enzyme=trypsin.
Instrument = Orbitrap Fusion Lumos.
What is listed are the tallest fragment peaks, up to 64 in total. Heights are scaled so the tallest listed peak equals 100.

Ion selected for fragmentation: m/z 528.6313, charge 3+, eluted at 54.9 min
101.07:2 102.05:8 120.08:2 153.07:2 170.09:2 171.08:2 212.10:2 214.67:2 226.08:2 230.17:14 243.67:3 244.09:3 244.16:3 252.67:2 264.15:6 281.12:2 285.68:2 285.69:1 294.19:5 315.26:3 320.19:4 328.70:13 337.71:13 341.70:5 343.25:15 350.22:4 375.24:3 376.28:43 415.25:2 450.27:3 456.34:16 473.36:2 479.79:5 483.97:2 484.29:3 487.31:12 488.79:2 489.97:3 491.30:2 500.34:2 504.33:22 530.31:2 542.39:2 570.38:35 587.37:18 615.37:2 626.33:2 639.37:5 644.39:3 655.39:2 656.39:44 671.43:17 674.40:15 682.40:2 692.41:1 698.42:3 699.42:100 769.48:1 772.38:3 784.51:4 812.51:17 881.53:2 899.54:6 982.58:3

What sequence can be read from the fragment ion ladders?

Charge 3+ and m/z 528.6313 put the neutral mass of the precursor at 1582.872 Da.

y fragments, read from the C-terminus, starting with one water and one proton (19.018):
y1 376.28: +357.26 = K(+229.16)
y2 504.33: +128.05 = Q
y 772.38: +268.05 = a stretch of undetermined residues
Last y ion to whole peptide (MH+): 811.50 = a stretch of undetermined residues

From the N-terminus, the b series, with one proton (1.007) as its origin:
b1 343.25: +342.24 = L/I with the terminal +229.16
b2 456.34: +113.09 = L/I
b3 570.38: +114.04 = N
b4 699.42: +129.04 = E
b5 812.51: +113.09 = L/I
b6 899.54: +87.03 = S
Spacing between the final b ion and MH+ minus water: 666.33 = a stretch of undetermined residues

Between the cleavages of b 899.54 and y 504.33, by the precursor mass: 181.02 = T(+79.97)

The matched sequence, [+229.1629]-LINELST[+79.9663]QK[+229.1629], has a theoretical mass of 1582.874 Da. Caveat: nothing in these steps tells L from I.

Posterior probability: 99%
Peak identities:
  101.07 imm(Q)
  102.05 imm(E)
  226.08 internal NE-18
  230.17 cleaved tag
  244.09 internal NE
  244.16 y(2)-17^2
  252.67 y(2)^2
  294.19 y(3)-98^2
  315.26 a(1)
  337.71 y(4)-98^2
  343.25 b(1)
  376.28 y(1)
  456.34 b(2)
  487.31 y(2)-17
  504.33 y(2)
  542.39 a(3)
  570.38 b(3)
  587.37 y(3)-98
  671.43 a(4)
  674.40 y(4)-98
  682.40 b(4)-17
  699.42 b(4)
  772.38 y(4)
  784.51 a(5)
  812.51 b(5)
  881.53 b(6)-18
  899.54 b(6)
  982.58 b(7)-98